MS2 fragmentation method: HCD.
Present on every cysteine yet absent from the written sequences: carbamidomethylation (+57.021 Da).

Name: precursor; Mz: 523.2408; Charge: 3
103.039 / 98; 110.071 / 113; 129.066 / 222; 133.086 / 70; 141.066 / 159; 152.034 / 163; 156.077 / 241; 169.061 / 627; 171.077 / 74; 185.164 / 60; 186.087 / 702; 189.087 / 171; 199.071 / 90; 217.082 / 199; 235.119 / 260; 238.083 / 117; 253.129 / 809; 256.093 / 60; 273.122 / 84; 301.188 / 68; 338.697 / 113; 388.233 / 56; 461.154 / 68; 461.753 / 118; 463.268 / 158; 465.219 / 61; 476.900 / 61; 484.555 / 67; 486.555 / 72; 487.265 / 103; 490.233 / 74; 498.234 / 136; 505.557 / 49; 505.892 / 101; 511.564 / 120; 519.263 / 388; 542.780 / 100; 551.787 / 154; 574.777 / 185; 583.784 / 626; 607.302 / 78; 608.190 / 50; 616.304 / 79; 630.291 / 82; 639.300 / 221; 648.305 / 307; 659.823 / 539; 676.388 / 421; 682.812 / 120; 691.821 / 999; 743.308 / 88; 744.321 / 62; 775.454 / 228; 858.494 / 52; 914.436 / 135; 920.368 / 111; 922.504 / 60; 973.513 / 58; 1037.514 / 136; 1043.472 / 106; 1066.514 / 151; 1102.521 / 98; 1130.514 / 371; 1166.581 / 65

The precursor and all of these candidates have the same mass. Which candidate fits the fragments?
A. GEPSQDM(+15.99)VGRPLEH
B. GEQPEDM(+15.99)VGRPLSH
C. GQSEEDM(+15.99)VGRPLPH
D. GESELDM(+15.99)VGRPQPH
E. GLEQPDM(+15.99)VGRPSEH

GQSEEDM(+15.99)VGRPLPH (C). Ion matches (b and y): 1 for A, 1 for B, 17 for C, 2 for D and 2 for E.

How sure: good
Annotated peaks: 156.08 y(1) +H, 253.13 y(2) +P, 463.27 y(4) +PL, 676.39 y(6) +GR, 338.70 y(6)^2, 775.45 y(7) +V, 388.23 y(7)^2, 922.50 y(8) +M(+15.99), 461.75 y(8)^2, 1037.51 y(9) +D, 519.26 y(9)^2, 1166.58 y(10) +E, 583.78 y(10)^2, 648.31 y(11)^2 +E, 691.82 y(12)^2 +S, 186.09 b(2) +GQ, 273.12 b(3) +S, 235.12 y(2)-H2O, 858.49 y(8)-CH4SO, 487.27 y(9)-CH4SO^2, 551.79 y(10)-CH4SO^2, 574.78 y(10)-H2O^2, 616.30 y(11)-CH4SO^2, 639.30 y(11)-H2O^2, 659.82 y(12)-CH4SO^2, 682.81 y(12)-H2O^2, 169.06 b(2)-NH3, 256.09 b(3)-NH3, 189.09 int(SE-CO), 199.07 int(SE-H2O), 217.08 int(SE), 461.15 int(SEED), 110.07 Imm-H